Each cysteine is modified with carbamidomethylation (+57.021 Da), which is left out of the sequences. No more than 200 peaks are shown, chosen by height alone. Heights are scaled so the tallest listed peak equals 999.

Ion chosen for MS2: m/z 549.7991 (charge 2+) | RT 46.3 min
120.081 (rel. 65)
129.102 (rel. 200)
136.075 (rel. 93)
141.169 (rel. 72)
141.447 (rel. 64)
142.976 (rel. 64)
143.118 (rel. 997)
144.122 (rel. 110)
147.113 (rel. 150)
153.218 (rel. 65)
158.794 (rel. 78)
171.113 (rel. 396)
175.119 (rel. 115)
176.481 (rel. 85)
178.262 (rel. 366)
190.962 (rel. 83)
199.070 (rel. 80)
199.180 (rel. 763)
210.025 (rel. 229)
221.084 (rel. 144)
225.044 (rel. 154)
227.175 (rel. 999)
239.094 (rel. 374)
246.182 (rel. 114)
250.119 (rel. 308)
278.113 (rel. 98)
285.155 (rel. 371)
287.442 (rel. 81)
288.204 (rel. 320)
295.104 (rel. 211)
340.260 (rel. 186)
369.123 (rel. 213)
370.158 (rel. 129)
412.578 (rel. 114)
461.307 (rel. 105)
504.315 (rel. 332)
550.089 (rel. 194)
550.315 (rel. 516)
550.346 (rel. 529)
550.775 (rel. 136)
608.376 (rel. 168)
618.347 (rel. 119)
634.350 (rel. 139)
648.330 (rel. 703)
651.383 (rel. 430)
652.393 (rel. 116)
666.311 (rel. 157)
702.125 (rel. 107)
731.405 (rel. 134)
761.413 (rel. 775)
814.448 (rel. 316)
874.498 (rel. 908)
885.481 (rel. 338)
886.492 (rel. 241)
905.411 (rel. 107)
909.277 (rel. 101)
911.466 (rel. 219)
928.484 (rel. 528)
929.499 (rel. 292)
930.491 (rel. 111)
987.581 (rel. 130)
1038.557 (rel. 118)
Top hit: AVNYFSK(carb)VK 0.90
Modifications: carbamylation on K7
Monoisotopic mass: 1097.5869 Da
Precursor error: -3.0 ppm
Matched intensity: 27%
Bonds covered: 6 of 8
Order not fixed by the main ion series: A1-V2, S6-K7
Fragment assignments: 147.113 is y1 | 246.182 is y2 | 504.315 is y4 | 651.383 is y5 | 814.448 is y6 | 928.484 is y7 | 171.113 is b2 | 285.155 is b3 | 129.102 is y1-18 | 911.466 is y7-17 | 143.118 is a2 | 120.081 is Imm-F | 136.075 is Imm-Y | 144.122 is a2 isotope

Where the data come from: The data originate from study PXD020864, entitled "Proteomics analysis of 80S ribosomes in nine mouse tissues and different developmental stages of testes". The sample was taken from Mus musculus. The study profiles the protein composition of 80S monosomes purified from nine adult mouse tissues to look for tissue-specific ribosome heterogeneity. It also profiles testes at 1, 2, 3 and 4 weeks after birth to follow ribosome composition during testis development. Experimental condition: material: brain; time: adult; extract: 80S ribosome (monosome) proteins. Proteolysis: trypsin. How were the spectra acquired? On Orbitrap Fusion Lumos, using HCD.